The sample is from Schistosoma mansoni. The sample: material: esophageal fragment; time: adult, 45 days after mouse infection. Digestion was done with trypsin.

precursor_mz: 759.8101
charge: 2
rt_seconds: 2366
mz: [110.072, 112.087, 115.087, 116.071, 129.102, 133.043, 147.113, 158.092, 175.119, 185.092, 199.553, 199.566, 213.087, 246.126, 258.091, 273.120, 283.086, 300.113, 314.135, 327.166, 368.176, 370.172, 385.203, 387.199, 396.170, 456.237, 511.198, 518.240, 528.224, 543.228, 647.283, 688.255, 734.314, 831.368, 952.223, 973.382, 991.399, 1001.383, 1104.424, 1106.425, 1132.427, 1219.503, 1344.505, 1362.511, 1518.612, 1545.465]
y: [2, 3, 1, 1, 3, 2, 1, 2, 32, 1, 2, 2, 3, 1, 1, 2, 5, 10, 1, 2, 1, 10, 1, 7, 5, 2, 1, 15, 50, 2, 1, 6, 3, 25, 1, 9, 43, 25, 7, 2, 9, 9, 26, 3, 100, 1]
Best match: C[+39.9949]RIDC[+57.0215]PSEMPDR
Estimated confidence: fair, 75%
Measured neutral mass: 1517.606 Da
Fragment matches:
175.119,y1
387.199,y3
518.240,y4
647.283,y5
734.314,y6
831.368,y7
991.399,y8
1106.425,y9
1219.503,y10
300.113,b2
528.224,b4
688.255,b5
1001.383,b8
1132.427,b9
1344.505,b11
158.092,y1-NH3
273.120,y2-NH3
370.172,y3-NH3
973.382,y8-H2O
283.086,b2-NH3
396.170,b3-NH3
511.198,b4-NH3
385.203,a3
1104.424,a9
1518.612,prec
185.092,PS internal
213.087,PD internal
258.091,C[+57.0215]P internal
314.135,PSE internal
112.087,R-NH3 immonium
133.043,C(cam) immonium